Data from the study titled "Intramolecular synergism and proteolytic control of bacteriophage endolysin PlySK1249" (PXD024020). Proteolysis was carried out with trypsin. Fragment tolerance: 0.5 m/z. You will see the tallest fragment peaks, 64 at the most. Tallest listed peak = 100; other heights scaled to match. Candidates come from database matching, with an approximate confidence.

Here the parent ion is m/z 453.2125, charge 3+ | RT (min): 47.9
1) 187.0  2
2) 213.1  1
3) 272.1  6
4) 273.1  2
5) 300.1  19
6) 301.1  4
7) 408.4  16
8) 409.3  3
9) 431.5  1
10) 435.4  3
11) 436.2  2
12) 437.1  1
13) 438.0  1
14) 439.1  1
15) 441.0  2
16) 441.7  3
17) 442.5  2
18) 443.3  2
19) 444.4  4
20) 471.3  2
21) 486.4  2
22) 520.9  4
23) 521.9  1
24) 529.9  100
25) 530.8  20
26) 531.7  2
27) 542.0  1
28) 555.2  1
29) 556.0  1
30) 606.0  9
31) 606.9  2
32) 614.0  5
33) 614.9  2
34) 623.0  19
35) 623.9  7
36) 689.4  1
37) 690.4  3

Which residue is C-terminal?
Lysine, i.e. K.

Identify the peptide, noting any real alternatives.
LWSYEHMYTK
Confidence: 98%

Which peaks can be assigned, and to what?
- y7++, 486.4
- y8++, 529.9
- y9++, 623.0
- b2, 300.1
- b6++, 408.4
- b9++, 606.0
- y9-H2O++, 614.0
- a2, 272.1

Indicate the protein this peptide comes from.
Phosphate-binding protein PstS 1 (pstS1, Q8E5K2, Streptococcus agalactiae), residues 231 to 240 (not unique: other genes encoding it, 2).

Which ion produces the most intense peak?
m/z 529.9 is labelled y8++, which refers to the last 8 residues (SYEHMYTK), charge 2+.

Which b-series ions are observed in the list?
b2, b6 and b9.